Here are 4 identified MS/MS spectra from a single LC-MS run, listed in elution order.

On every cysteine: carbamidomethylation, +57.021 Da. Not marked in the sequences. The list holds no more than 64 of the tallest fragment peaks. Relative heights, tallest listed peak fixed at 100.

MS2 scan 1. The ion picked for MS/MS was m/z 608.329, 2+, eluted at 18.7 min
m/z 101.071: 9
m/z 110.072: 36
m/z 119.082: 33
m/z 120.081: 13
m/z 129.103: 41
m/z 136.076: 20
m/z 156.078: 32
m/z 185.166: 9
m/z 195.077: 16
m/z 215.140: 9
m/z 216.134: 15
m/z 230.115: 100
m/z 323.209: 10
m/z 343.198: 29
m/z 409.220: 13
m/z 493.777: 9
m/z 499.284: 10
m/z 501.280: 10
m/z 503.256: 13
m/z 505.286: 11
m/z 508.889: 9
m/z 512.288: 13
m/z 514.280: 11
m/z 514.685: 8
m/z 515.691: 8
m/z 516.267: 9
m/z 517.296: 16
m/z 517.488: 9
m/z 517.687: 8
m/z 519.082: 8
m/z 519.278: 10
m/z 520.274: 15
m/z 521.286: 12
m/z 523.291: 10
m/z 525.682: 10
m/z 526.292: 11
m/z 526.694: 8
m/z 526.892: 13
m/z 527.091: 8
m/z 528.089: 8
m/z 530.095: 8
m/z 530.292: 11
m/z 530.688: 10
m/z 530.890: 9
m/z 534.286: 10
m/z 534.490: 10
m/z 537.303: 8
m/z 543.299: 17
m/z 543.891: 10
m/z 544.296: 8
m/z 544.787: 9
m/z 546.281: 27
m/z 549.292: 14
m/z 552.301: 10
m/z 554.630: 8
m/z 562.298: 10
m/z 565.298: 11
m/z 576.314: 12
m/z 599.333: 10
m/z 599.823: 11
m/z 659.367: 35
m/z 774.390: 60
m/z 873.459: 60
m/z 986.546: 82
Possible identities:
#1 TQLVDLHARY	99%
Theoretical neutral mass: 1214.6408 Da
Species: Homo sapiens
Fragment matches:
m/z 101.071: 9 "immonium Q"
m/z 110.072: 36 "immonium H"
m/z 119.082: 33 "n/a"
m/z 120.081: 13 "n/a"
m/z 129.103: 41 "n/a"
m/z 136.076: 20 "immonium Y"
m/z 156.078: 32 "n/a"
m/z 185.166: 9 "n/a"
m/z 195.077: 16 "n/a"
m/z 215.140: 9 "n/a"
m/z 216.134: 15 "n/a"
m/z 230.115: 100 "b2"
m/z 323.209: 10 "n/a"
m/z 343.198: 29 "b3"
m/z 409.220: 13 "y3"
m/z 493.777: 9 "y8++"
m/z 499.284: 10 "n/a"
m/z 501.280: 10 "n/a"
m/z 503.256: 13 "n/a"
m/z 505.286: 11 "n/a"
m/z 508.889: 9 "n/a"
m/z 512.288: 13 "n/a"
m/z 514.280: 11 "n/a"
m/z 514.685: 8 "n/a"
m/z 515.691: 8 "n/a"
m/z 516.267: 9 "n/a"
m/z 517.296: 16 "n/a"
m/z 517.488: 9 "n/a"
m/z 517.687: 8 "n/a"
m/z 519.082: 8 "n/a"
m/z 519.278: 10 "n/a"
m/z 520.274: 15 "n/a"
m/z 521.286: 12 "n/a"
m/z 523.291: 10 "n/a"
m/z 525.682: 10 "n/a"
m/z 526.292: 11 "n/a"
m/z 526.694: 8 "n/a"
m/z 526.892: 13 "n/a"
m/z 527.091: 8 "n/a"
m/z 528.089: 8 "n/a"
m/z 530.095: 8 "n/a"
m/z 530.292: 11 "n/a"
m/z 530.688: 10 "n/a"
m/z 530.890: 9 "n/a"
m/z 534.286: 10 "n/a"
m/z 534.490: 10 "n/a"
m/z 537.303: 8 "n/a"
m/z 543.299: 17 "n/a"
m/z 543.891: 10 "n/a"
m/z 544.296: 8 "n/a"
m/z 544.787: 9 "n/a"
m/z 546.281: 27 "y4"
m/z 549.292: 14 "y9-NH3++"
m/z 552.301: 10 "n/a"
m/z 554.630: 8 "n/a"
m/z 562.298: 10 "n/a"
m/z 565.298: 11 "n/a"
m/z 576.314: 12 "n/a"
m/z 599.333: 10 "precursor-H2O++"
m/z 599.823: 11 "precursor-NH3++"
m/z 659.367: 35 "y5"
m/z 774.390: 60 "y6"
m/z 873.459: 60 "y7"
m/z 986.546: 82 "y8"

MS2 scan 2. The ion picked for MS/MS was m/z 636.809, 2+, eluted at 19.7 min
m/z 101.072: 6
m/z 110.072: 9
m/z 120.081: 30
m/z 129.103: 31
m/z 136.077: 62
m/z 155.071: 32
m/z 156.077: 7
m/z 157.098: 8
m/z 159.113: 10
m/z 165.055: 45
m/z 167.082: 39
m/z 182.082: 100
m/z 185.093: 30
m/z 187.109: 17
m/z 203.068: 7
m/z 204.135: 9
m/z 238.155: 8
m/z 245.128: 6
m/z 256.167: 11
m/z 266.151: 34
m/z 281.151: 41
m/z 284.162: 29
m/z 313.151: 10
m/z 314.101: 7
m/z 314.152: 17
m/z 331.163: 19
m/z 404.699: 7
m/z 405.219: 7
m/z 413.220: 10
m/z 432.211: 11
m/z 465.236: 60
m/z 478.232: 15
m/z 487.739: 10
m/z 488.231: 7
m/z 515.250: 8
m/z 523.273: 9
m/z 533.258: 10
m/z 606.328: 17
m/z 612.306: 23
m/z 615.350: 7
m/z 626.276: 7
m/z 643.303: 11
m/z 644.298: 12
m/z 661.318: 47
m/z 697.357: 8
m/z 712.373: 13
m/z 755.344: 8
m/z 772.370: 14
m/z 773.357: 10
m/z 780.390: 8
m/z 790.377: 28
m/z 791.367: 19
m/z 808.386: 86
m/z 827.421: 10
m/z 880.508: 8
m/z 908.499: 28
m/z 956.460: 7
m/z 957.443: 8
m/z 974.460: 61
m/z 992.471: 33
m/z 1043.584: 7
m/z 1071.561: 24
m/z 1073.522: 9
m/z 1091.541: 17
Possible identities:
#1 SDKTTQFPSVY	99%
Theoretical neutral mass: 1271.6034 Da
Species: Homo sapiens
Fragment matches:
m/z 101.072: 6 "immonium Q"
m/z 110.072: 9 "n/a"
m/z 120.081: 30 "immonium F"
m/z 129.103: 31 "n/a"
m/z 136.077: 62 "immonium Y"
m/z 155.071: 32 "n/a"
m/z 156.077: 7 "n/a"
m/z 157.098: 8 "int PS-CO"
m/z 159.113: 10 "int SV-CO"
m/z 165.055: 45 "n/a"
m/z 167.082: 39 "int PS-H2O"
m/z 182.082: 100 "y1"
m/z 185.093: 30 "int PS"
m/z 187.109: 17 "int SV"
m/z 203.068: 7 "b2"
m/z 204.135: 9 "n/a"
m/z 238.155: 8 "n/a"
m/z 245.128: 6 "int FP"
m/z 256.167: 11 "n/a"
m/z 266.151: 34 "int PSV-H2O"
m/z 281.151: 41 "y2"
m/z 284.162: 29 "int PSV"
m/z 313.151: 10 "b3-H2O"
m/z 314.101: 7 "n/a"
m/z 314.152: 17 "n/a"
m/z 331.163: 19 "b3"
m/z 404.699: 7 "b7++"
m/z 405.219: 7 "n/a"
m/z 413.220: 10 "n/a"
m/z 432.211: 11 "b4"
m/z 465.236: 60 "y4"
m/z 478.232: 15 "int TTQF"
m/z 487.739: 10 "b9-H2O++"
m/z 488.231: 7 "b9-NH3++"
m/z 515.250: 8 "b5-H2O"
m/z 523.273: 9 "n/a"
m/z 533.258: 10 "b5"
m/z 606.328: 17 "n/a"
m/z 612.306: 23 "y5"
m/z 615.350: 7 "n/a"
m/z 626.276: 7 "n/a"
m/z 643.303: 11 "b6-H2O"
m/z 644.298: 12 "n/a"
m/z 661.318: 47 "b6"
m/z 697.357: 8 "n/a"
m/z 712.373: 13 "n/a"
m/z 755.344: 8 "n/a"
m/z 772.370: 14 "n/a"
m/z 773.357: 10 "n/a"
m/z 780.390: 8 "a7"
m/z 790.377: 28 "b7-H2O"
m/z 791.367: 19 "b7-NH3"
m/z 808.386: 86 "b7"
m/z 827.421: 10 "n/a"
m/z 880.508: 8 "n/a"
m/z 908.499: 28 "n/a"
m/z 956.460: 7 "n/a"
m/z 957.443: 8 "n/a"
m/z 974.460: 61 "b9-H2O"
m/z 992.471: 33 "b9"
m/z 1043.584: 7 "n/a"
m/z 1071.561: 24 "n/a"
m/z 1073.522: 9 "b10-H2O"
m/z 1091.541: 17 "b10"

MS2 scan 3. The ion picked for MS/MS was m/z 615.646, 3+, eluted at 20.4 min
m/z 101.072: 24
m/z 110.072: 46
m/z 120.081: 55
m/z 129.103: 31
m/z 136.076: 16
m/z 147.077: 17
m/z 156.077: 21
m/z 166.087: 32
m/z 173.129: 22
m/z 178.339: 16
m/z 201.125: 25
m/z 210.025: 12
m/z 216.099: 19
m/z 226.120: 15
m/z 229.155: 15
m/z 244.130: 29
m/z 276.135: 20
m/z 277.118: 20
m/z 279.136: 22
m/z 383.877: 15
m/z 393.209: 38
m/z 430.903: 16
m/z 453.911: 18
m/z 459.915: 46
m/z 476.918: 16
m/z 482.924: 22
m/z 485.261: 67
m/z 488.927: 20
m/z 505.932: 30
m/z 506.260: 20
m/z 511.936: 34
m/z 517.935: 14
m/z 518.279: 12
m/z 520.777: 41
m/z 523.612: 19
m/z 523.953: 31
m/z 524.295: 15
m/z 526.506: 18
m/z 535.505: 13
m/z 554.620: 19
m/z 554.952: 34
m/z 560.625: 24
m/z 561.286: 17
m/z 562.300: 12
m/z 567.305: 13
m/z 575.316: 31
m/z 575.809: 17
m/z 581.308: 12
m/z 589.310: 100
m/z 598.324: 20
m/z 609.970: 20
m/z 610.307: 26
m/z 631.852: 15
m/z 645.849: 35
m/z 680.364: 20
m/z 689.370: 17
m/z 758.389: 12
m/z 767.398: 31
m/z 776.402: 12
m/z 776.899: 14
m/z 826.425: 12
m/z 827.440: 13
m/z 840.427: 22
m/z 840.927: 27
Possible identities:
#1 RRLLEGEDAHLSSSQF	90%
Theoretical neutral mass: 1843.9177 Da
Species: Homo sapiens
Fragment matches:
m/z 101.072: 24 "immonium Q"
m/z 110.072: 46 "immonium H"
m/z 120.081: 55 "immonium F"
m/z 129.103: 31 "n/a"
m/z 136.076: 16 "n/a"
m/z 147.077: 17 "n/a"
m/z 156.077: 21 "n/a"
m/z 166.087: 32 "y1"
m/z 173.129: 22 "n/a"
m/z 178.339: 16 "n/a"
m/z 201.125: 25 "n/a"
m/z 210.025: 12 "n/a"
m/z 216.099: 19 "n/a"
m/z 226.120: 15 "n/a"
m/z 229.155: 15 "n/a"
m/z 244.130: 29 "n/a"
m/z 276.135: 20 "y2-H2O"
m/z 277.118: 20 "y2-NH3"
m/z 279.136: 22 "n/a"
m/z 383.877: 15 "n/a"
m/z 393.209: 38 "n/a"
m/z 430.903: 16 "n/a"
m/z 453.911: 18 "n/a"
m/z 459.915: 46 "n/a"
m/z 476.918: 16 "n/a"
m/z 482.924: 22 "n/a"
m/z 485.261: 67 "b8++"
m/z 488.927: 20 "n/a"
m/z 505.932: 30 "n/a"
m/z 506.260: 20 "n/a"
m/z 511.936: 34 "n/a"
m/z 517.935: 14 "n/a"
m/z 518.279: 12 "n/a"
m/z 520.777: 41 "b9++"
m/z 523.612: 19 "n/a"
m/z 523.953: 31 "n/a"
m/z 524.295: 15 "n/a"
m/z 526.506: 18 "n/a"
m/z 535.505: 13 "n/a"
m/z 554.620: 19 "n/a"
m/z 554.952: 34 "n/a"
m/z 560.625: 24 "n/a"
m/z 561.286: 17 "n/a"
m/z 562.300: 12 "n/a"
m/z 567.305: 13 "n/a"
m/z 575.316: 31 "n/a"
m/z 575.809: 17 "n/a"
m/z 581.308: 12 "n/a"
m/z 589.310: 100 "b10++"
m/z 598.324: 20 "n/a"
m/z 609.970: 20 "precursor-NH3+++"
m/z 610.307: 26 "precursor-NH3+++ isotope"
m/z 631.852: 15 "n/a"
m/z 645.849: 35 "b11++"
m/z 680.364: 20 "b12-H2O++"
m/z 689.370: 17 "b12++"
m/z 758.389: 12 "n/a"
m/z 767.398: 31 "b14-H2O++"
m/z 776.402: 12 "b14++"
m/z 776.899: 14 "b14++ isotope"
m/z 826.425: 12 "n/a"
m/z 827.440: 13 "n/a"
m/z 840.427: 22 "b15++"
m/z 840.927: 27 "b15++ isotope"

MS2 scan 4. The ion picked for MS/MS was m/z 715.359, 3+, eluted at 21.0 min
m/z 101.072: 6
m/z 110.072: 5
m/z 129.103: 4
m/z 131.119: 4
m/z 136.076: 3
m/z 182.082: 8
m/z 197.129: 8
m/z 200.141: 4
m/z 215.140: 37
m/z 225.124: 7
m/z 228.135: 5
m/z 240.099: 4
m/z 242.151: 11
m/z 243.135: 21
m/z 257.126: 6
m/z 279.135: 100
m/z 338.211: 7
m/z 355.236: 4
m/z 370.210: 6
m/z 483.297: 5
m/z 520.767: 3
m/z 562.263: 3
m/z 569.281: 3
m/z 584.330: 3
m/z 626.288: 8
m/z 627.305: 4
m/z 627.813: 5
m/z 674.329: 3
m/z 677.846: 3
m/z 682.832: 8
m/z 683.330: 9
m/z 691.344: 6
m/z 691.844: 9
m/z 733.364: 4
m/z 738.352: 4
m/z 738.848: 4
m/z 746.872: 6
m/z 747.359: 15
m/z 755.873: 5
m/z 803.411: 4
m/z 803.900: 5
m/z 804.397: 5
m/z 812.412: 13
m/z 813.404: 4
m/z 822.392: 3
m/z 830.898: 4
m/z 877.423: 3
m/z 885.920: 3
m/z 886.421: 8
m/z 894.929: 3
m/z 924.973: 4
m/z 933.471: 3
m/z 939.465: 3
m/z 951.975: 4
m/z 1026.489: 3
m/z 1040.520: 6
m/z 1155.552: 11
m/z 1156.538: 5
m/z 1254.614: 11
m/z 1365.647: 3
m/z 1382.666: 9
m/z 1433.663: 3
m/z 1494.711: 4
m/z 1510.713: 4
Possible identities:
#1 ELLQQVDTSTRTHNLEPY	90%
Theoretical neutral mass: 2143.0546 Da
Species: Homo sapiens
Fragment matches:
m/z 101.072: 6 "immonium Q"
m/z 110.072: 5 "immonium H"
m/z 129.103: 4 "n/a"
m/z 131.119: 4 "n/a"
m/z 136.076: 3 "immonium Y"
m/z 182.082: 8 "y1"
m/z 197.129: 8 "n/a"
m/z 200.141: 4 "int QV-CO"
m/z 215.140: 37 "a2"
m/z 225.124: 7 "b2-H2O"
m/z 228.135: 5 "int QV"
m/z 240.099: 4 "n/a"
m/z 242.151: 11 "int LQ"
m/z 243.135: 21 "b2"
m/z 257.126: 6 "int QQ"
m/z 279.135: 100 "y2"
m/z 338.211: 7 "b3-H2O"
m/z 355.236: 4 "int LLQ"
m/z 370.210: 6 "int LQQ"
m/z 483.297: 5 "int LLQQ"
m/z 520.767: 3 "n/a"
m/z 562.263: 3 "n/a"
m/z 569.281: 3 "n/a"
m/z 584.330: 3 "n/a"
m/z 626.288: 8 "n/a"
m/z 627.305: 4 "n/a"
m/z 627.813: 5 "b11-NH3++"
m/z 674.329: 3 "n/a"
m/z 677.846: 3 "b12-H2O++"
m/z 682.832: 8 "n/a"
m/z 683.330: 9 "n/a"
m/z 691.344: 6 "n/a"
m/z 691.844: 9 "n/a"
m/z 733.364: 4 "n/a"
m/z 738.352: 4 "n/a"
m/z 738.848: 4 "n/a"
m/z 746.872: 6 "b13-NH3++"
m/z 747.359: 15 "n/a"
m/z 755.873: 5 "n/a"
m/z 803.411: 4 "b14-H2O++"
m/z 803.900: 5 "b14-NH3++"
m/z 804.397: 5 "b14-NH3++ isotope"
m/z 812.412: 13 "b14++"
m/z 813.404: 4 "n/a"
m/z 822.392: 3 "y14-NH3++"
m/z 830.898: 4 "y14++"
m/z 877.423: 3 "n/a"
m/z 885.920: 3 "y15-H2O++"
m/z 886.421: 8 "y15-NH3++"
m/z 894.929: 3 "y15++"
m/z 924.973: 4 "b16-NH3++"
m/z 933.471: 3 "b16++"
m/z 939.465: 3 "n/a"
m/z 951.975: 4 "n/a"
m/z 1026.489: 3 "n/a"
m/z 1040.520: 6 "n/a"
m/z 1155.552: 11 "n/a"
m/z 1156.538: 5 "n/a"
m/z 1254.614: 11 "b11-NH3"
m/z 1365.647: 3 "n/a"
m/z 1382.666: 9 "n/a"
m/z 1433.663: 3 "y12"
m/z 1494.711: 4 "n/a"
m/z 1510.713: 4 "n/a"

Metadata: Sample: Homo sapiens. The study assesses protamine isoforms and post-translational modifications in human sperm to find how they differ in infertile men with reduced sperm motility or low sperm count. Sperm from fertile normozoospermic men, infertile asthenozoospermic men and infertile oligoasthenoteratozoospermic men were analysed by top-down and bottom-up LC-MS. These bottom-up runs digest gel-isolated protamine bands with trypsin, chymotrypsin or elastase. Sample details: material: sperm; extract: acid-extracted protamines, gel bands of protamine 1 and 2. The digestion used chymotrypsin. The experiment used Orbitrap Fusion Lumos as its mass spectrometer.